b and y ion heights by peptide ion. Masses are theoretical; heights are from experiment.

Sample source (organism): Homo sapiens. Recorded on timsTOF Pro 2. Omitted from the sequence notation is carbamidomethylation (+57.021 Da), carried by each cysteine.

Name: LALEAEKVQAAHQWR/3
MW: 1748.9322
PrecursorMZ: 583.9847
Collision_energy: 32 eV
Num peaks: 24
298.213 9 b3
361.198 48 y2
384.699 33 y6(2+)
448.728 100 y7(2+)
489.257 57 y3
498.292 65 b5
562.310 19 y9(2+)
562.819 26 b11(2+)
626.316 57 y4
626.831 21 y10(2+)
627.335 41 b6
662.349 63 y11(2+)
697.353 30 y5
726.871 58 y12(2+)
768.390 38 y6
783.413 31 y13(2+)
818.931 65 y14(2+)
896.449 79 y7
982.557 9 b9
995.517 33 y8
1123.612 9 y9
1124.631 21 b11
1252.655 33 y10
1323.692 9 y11

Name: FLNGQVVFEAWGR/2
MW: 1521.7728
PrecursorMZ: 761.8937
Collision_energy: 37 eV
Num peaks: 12
418.220 100 y3
489.257 25 y4
659.351 26 b6
758.420 12 b7
765.368 59 y6
864.436 76 y7
963.505 27 y8
1034.531 25 b9
1091.563 29 y9
1148.585 29 y10
1262.628 27 y11
1375.712 27 y12

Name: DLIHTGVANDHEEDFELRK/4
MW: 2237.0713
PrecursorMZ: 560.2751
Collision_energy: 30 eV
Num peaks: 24
229.118 35 b2
273.174 69 y4(2+)
303.214 16 y2
346.708 60 y5(2+)
416.298 76 y3
479.261 15 b4
545.341 79 y4
580.309 41 b5
587.286 69 b11(2+)
601.794 88 y9(2+)
637.330 19 b6
651.807 78 b12(2+)
659.307 15 y10(2+)
692.409 18 y5
736.399 57 b7
751.847 100 y12(2+)
773.842 63 b14(2+)
801.381 99 y13(2+)
807.436 37 y6
880.416 40 y15(2+)
936.479 53 y7
1036.506 15 b10
1065.521 15 y8
1431.650 31 y11

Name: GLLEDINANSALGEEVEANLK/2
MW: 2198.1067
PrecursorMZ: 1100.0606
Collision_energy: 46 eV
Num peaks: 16
374.240 80 y3
413.239 25 b4
445.277 31 y4
574.320 14 y5
641.350 60 b6
802.430 28 y7
826.430 26 b8
988.495 12 y9
1098.543 100 b11
1101.579 27 y10
1172.616 12 y11
1211.627 42 b12
1259.648 25 y12
1268.648 30 b13
1444.728 30 y14
1558.771 42 y15

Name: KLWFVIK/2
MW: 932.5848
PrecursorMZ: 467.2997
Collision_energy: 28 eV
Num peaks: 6
242.186 51 b2
260.197 64 y2
359.265 100 y3
506.334 60 y4
575.334 14 b4
674.402 12 b5

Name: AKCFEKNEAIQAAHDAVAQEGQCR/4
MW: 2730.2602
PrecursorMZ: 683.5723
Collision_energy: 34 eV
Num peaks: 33
335.150 9 y2
360.170 39 b3
382.692 31 b6(2+)
389.169 26 y6(2+)
463.208 24 y3
504.234 17 b8(2+)
507.238 20 b4
520.230 100 y4
539.753 21 b9(2+)
596.295 9 b10(2+)
635.783 77 y11(2+)
636.281 19 b5
649.272 56 y5
660.324 44 b11(2+)
731.361 59 b13(2+)
764.376 24 b6
770.850 16 y14(2+)
777.331 21 y6
827.392 52 y15(2+)
848.368 20 y7
857.404 8 b15(2+)
892.923 50 b16(2+)
927.432 41 y17(2+)
942.457 30 b17(2+)
947.436 52 y8
977.976 50 b18(2+)
1007.461 36 b8
1018.473 35 y9
1078.499 10 b9
1133.500 39 y10
1191.583 27 b10
1390.678 31 b12
1461.715 23 b13

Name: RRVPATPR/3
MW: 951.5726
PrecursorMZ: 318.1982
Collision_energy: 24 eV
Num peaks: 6
272.172 60 y2
373.219 84 y3
444.257 15 y4
509.331 100 b4
541.309 40 y5
580.368 19 b5

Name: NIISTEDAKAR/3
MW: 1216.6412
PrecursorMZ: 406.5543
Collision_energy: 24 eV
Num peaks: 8
341.218 82 b3
445.288 79 y4
486.753 100 b9(2+)
495.764 65 y9(2+)
552.306 87 y10(2+)
560.315 40 y5
658.341 23 b6
990.521 50 y9